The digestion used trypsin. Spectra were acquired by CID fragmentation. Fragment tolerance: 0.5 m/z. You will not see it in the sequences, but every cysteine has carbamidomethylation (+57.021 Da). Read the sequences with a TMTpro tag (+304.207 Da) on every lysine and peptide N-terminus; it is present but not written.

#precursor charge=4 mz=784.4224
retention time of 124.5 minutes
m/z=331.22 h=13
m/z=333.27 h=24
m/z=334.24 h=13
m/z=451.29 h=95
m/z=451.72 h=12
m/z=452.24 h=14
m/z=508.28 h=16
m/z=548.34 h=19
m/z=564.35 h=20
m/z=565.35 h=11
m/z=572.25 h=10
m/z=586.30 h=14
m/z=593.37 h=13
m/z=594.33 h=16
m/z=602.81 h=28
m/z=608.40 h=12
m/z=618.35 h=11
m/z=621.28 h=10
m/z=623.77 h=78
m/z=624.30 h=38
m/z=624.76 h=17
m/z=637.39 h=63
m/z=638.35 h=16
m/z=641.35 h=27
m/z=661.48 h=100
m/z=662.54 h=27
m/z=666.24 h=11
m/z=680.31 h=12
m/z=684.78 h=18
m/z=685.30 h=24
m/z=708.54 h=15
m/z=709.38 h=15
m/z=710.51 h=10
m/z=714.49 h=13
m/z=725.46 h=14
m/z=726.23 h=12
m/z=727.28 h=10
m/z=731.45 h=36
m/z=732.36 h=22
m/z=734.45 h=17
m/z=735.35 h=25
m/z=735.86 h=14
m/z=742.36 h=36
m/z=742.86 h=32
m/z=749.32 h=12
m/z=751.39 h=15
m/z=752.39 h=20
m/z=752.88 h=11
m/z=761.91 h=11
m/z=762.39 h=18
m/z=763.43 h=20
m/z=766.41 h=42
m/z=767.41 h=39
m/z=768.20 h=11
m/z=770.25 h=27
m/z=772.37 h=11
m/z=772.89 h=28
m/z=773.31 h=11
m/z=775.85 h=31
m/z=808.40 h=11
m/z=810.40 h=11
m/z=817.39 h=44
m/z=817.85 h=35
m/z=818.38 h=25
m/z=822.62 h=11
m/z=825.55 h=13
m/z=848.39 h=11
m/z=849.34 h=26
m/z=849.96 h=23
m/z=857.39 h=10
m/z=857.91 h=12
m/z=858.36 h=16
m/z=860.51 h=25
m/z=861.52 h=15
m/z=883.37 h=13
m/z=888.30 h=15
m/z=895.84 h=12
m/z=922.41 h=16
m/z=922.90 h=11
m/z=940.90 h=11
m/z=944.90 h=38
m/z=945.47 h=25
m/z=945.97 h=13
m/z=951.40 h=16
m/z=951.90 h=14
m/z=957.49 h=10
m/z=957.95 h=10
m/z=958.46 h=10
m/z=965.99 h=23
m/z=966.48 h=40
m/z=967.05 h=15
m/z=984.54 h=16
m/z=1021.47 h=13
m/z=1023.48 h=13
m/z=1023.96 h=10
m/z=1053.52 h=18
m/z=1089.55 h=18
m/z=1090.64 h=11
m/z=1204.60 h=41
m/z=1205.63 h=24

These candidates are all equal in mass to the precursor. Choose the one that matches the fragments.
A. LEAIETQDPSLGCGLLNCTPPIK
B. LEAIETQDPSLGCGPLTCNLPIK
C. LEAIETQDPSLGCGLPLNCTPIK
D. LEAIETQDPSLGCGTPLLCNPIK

C (LEAIETQDPSLGCGLPLNCTPIK). Matches among the b and y ions: 15 for A, 15 for B, 17 for C and 15 for D.

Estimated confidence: very high
Matched peaks:
451.29,y1
564.35,y2
618.35,b3
623.77,y8++
661.48,y3
662.54,y3 iso1
731.45,b4
742.36,b11-H2O++
751.39,b11++
762.39,y4
817.39,y12++
860.51,b5
861.52,b5 iso1
922.41,y5
944.90,b15++
966.48,y15++
1023.48,y16++
1089.55,b7
1090.64,b7 iso1
1204.60,b8
1205.63,b8 iso1